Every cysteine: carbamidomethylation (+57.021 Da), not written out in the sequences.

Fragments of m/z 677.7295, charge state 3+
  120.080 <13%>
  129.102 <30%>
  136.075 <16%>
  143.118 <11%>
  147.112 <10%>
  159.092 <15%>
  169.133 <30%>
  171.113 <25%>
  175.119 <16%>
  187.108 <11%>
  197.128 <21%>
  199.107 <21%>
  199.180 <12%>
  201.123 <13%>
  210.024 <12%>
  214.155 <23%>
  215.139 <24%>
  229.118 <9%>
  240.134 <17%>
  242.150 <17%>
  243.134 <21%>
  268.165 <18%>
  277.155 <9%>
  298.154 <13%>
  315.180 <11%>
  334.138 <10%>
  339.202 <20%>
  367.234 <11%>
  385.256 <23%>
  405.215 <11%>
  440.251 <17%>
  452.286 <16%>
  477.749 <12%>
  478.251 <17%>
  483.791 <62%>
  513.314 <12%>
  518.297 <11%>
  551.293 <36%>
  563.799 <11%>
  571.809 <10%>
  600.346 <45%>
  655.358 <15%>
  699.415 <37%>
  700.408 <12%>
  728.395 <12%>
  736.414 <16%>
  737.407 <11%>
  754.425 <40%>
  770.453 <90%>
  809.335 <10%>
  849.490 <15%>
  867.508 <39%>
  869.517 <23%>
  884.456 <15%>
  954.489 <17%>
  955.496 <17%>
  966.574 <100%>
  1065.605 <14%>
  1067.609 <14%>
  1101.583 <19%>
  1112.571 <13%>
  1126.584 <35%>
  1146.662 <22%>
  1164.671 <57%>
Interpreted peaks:
| m/z | ion |
|---|---|
| 175.119 | y1 +R |
| 385.256 | y3 +PI |
| 513.314 | y4 +Q |
| 600.346 | y5 +S |
| 699.415 | y6 +V |
| 770.453 | y7 +A |
| 869.517 | y8 +V |
| 966.574 | y9 +P |
| 483.791 | y9++ |
| 1067.609 | y10 +T |
| 1164.671 | y11 +P |
| 315.180 | b2 +WK |
| 655.358 | b6 |
| 754.425 | b7 +V |
| 867.508 | b8 +L |
| 1065.605 | b10 +PT |
| 1146.662 | y11-H2O |
| 298.154 | b2-NH3 |
| 736.414 | b7-H2O |
| 849.490 | b8-H2O |
| 143.118 | internal AV-CO |
| 169.133 | internal PV-CO |
| 171.113 | internal AV |
| 187.108 | internal VS |
| 197.128 | internal PV |
| 199.107 | internal TP |
| 240.134 | internal PAA |
| 242.150 | internal AAV |
| 268.165 | internal PVA |
| 339.202 | internal QPI |
| 367.234 | internal PVAV |
| 452.286 | internal PAAVL |
| 159.092 | Imm-W |
Peptide call: WKTPAAVLPTPVAVSQPIR [99%]
PTMs: none
Calculated mass: 2030.1677 Da
Matched intensity: 65%
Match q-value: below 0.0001
Taxon: Mus musculus
Neutral mass: 2030.167 Da

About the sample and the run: Species: Mus musculus. Sample conditions: material: keratinocytes; genotype: Cre-inducible TurboID-MAP3K1 transgenic. The enzyme used for digestion was trypsin. Peptides were fragmented with HCD and the spectra were recorded on Orbitrap Eclipse.